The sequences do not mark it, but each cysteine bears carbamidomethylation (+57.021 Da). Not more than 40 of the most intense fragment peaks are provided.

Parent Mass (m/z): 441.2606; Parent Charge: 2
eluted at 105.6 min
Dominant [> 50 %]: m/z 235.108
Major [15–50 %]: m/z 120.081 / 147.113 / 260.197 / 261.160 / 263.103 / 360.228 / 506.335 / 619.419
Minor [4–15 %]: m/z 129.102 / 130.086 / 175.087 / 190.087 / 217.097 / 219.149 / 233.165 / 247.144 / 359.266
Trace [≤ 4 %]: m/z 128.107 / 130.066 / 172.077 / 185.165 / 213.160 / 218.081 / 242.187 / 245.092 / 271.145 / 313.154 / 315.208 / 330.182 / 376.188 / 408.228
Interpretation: DFIFVIK, probability 99%
PTMs: none
Elemental formula: C45H68N8O10
Calculated monoisotopic mass: 880.5058 Da
Error: +0.9 ppm
Matched intensity: 91%
Protein: Proteasome inhibitor PI31 subunit (101736771, A0A8R1WJR8)
Ion assignments: F immonium 120.081, y1-H2O 129.102, y1-NH3 130.086, y1 147.113, internal VI-CO 185.165, internal VI 213.160, internal FV-CO 219.149, internal FI-CO 233.165, a2 235.108, y2-H2O 242.187, b2-H2O 245.092, internal FV 247.144, y2 260.197, internal FI 261.160, b2 263.103, y3 359.266, internal IFV 360.228, b3 376.188, internal FIF 408.228, y4 506.335, y5 619.419

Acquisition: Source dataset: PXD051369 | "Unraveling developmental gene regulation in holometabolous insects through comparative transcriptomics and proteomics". Taxonomy: Bombyx mori. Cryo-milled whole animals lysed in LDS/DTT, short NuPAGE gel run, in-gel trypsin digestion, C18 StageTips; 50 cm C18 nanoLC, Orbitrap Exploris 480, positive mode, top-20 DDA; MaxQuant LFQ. The protease here was trypsin. Acquisition details: instrument Orbitrap Exploris 480, fragmentation HCD.